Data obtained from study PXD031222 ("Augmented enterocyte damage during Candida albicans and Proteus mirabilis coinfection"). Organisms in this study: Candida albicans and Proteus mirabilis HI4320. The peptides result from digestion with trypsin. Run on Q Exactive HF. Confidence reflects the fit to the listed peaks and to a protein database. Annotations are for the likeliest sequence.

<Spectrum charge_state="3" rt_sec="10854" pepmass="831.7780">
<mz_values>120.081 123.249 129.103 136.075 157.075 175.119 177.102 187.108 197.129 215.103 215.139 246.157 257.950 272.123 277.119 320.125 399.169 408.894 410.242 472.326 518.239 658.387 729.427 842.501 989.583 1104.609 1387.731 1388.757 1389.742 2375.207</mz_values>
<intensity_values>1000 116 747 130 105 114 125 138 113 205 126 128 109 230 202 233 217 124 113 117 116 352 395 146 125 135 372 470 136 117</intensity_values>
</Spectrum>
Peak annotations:
ion	m/z
y(1) +R	175.119
y(2) +A	246.157
y(4) +LI	472.326
y(6) +GE	658.387
y(7) +A	729.427
y(8) +L	842.501
y(9) +F	989.583
y(10) +D	1104.609
y(12) +PW	1387.731
b(2) +VD	215.103
b(3) +G	272.123
b(12)	1389.742
a(2)	187.108
int. FE	277.119
int. DGF	320.125
int. PWD	399.169
imm(F)	120.081
Best candidate: VDGFFEIGLKPWDFLAGELIAR
Match probability: 99%
PTMs: none; Elemental formula: C120H177N27O31; Calculated mass: 2492.3104 Da; Precursor mass error: +0.7 ppm; Intensity explained: 63%; Protein's organism: Proteus mirabilis; Stretches of unproven order: V1-D2, F4-K10, P11-W12, G17-E18